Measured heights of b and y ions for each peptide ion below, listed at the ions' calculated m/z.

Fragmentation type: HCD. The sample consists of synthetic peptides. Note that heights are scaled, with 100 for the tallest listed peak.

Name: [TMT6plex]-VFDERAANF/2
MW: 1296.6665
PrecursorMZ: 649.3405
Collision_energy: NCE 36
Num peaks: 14
166.09 5 y1
280.13 5 y2
329.24 26 b1
438.74 12 b5²⁺
474.26 4 b6²⁺
476.31 14 b2
509.78 5 b7²⁺
566.80 9 b8²⁺
578.30 14 y5
591.33 93 b3
707.35 100 y6
720.38 15 b4
822.37 11 y7
969.44 27 y8

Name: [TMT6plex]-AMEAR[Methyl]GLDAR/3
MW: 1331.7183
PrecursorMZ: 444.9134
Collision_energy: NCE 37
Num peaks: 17
175.12 48 y1
246.16 100 y2
301.21 44 b1
361.18 8 y3
386.72 100 y7²⁺
401.73 7 b5²⁺
430.24 8 b6²⁺
432.25 68 b2
474.27 6 y4
486.78 3 b7²⁺
516.77 8 y9²⁺
531.29 22 y5
544.29 42 b8²⁺
561.29 97 b3
579.81 3 b9²⁺
632.33 30 b4
859.47 3 b6

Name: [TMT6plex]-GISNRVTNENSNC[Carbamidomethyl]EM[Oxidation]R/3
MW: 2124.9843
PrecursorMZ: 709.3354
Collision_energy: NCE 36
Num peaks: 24
175.12 33 y1
287.19 5 b1
322.15 16 y2
379.23 23 b5²⁺
400.28 22 b2
428.76 3 b6²⁺
479.29 6 b7²⁺
487.31 11 b3
536.31 11 b8²⁺
600.83 30 b9²⁺
601.35 15 b4
611.23 5 y4
657.85 24 b10²⁺
701.37 21 b11²⁺
758.39 38 b12²⁺
812.30 5 y6
838.40 32 b13²⁺
902.93 100 b14²⁺
926.35 6 y7
976.44 7 b15²⁺
1055.39 3 y8
1169.43 3 y9
1270.48 3 y10
1515.77 3 b12

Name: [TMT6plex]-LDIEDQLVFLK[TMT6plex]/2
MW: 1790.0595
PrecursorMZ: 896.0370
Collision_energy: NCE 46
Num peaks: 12
343.25 23 b1
376.28 29 y1
458.28 100 b2
489.36 13 y2
571.37 14 b3
636.43 11 y3
700.41 13 b4
735.50 3 y4
815.43 39 b5
943.49 19 b6
1056.58 6 b7
1155.65 2 b8

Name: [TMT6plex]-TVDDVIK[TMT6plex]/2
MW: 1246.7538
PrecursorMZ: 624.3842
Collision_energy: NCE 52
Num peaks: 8
331.22 74 b1
376.28 51 y1
430.29 11 b2
489.36 18 y2
545.31 44 b3
660.34 100 b4
703.46 3 y4
759.41 6 b5

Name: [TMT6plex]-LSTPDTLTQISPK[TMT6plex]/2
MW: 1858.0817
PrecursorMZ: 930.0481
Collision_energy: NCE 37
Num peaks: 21
343.25 34 b1
376.28 26 y1
430.29 35 b2
473.33 100 y2
531.33 38 b3
560.36 47 y3
673.44 13 y4
743.41 30 b5
801.50 6 y5
844.46 14 b6
902.55 9 y6
957.55 9 b7
1015.63 3 y7
1058.59 7 b8
1116.68 5 y8
1186.65 11 b9
1299.74 6 b10
1328.76 7 y10
1386.77 4 b11
1429.81 1 y11
1516.84 2 y12

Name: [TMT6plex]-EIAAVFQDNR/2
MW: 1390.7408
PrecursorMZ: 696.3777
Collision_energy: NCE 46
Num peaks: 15
175.12 50 y1
289.16 100 y2
359.21 97 b1
404.19 4 y3
472.30 48 b2
532.25 3 y4
543.33 85 b3
614.37 89 b4
679.32 4 y5
713.44 20 b5
778.38 2 y6
849.42 2 y7
860.51 2 b6
920.46 4 y8
1033.54 4 y9

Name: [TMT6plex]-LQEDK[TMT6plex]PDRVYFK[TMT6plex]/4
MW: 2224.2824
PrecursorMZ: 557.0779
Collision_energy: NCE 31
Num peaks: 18
262.18 1 y2²⁺
343.25 3 b1
376.28 11 y1
471.29 34 y5²⁺
480.95 15 b8³⁺
504.31 100 y8³⁺
523.34 15 y2
536.82 22 b5²⁺
542.65 15 y9³⁺
568.32 3 b10³⁺
577.33 9 y7²⁺
600.36 5 b3
617.35 2 b11³⁺
628.35 8 y11³⁺
642.86 35 b7²⁺
686.41 12 y3
715.38 47 b4
785.48 9 y4

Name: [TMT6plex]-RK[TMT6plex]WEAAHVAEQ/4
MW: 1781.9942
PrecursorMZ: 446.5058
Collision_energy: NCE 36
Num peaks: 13
147.08 8 y1
353.56 2 b4³⁺
377.23 3 b5³⁺
400.91 22 b6³⁺
446.60 100 b7³⁺
479.62 6 b8³⁺
503.30 5 b9³⁺
529.83 6 b4²⁺
546.32 2 b10³⁺
565.35 18 b5²⁺
600.87 73 b6²⁺
669.40 38 b7²⁺
1200.73 2 b6

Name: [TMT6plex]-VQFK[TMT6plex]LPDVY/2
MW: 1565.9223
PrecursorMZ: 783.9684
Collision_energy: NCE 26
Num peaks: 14
329.24 8 b1
457.30 3 b2
481.32 4 b4²⁺
493.23 4 y4
537.86 22 b5²⁺
586.38 1 b6²⁺
604.37 2 b3
606.31 1 y5
643.90 100 b7²⁺
693.43 37 b8²⁺
961.62 3 b4
963.57 3 y6
1074.71 7 b5
1238.70 8 y8

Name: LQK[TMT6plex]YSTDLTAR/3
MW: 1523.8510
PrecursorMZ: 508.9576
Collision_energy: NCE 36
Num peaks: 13
175.12 48 y1
242.15 28 b2
246.16 4 y2
300.21 42 b3²⁺
347.20 15 y3
460.29 62 y4
575.31 31 y5
599.41 23 b3
642.36 100 y9²⁺
676.36 55 y6
706.39 27 y10²⁺
763.39 58 y7
926.46 19 y8

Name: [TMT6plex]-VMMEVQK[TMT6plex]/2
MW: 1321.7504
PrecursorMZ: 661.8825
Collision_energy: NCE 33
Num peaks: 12
329.24 100 b1
376.28 54 y1
460.28 58 b2
504.33 49 y2
591.32 31 b3
603.40 49 y3
720.36 65 b4
732.45 36 y4
819.43 37 b5
863.49 33 y5
947.49 20 b6
994.53 71 y6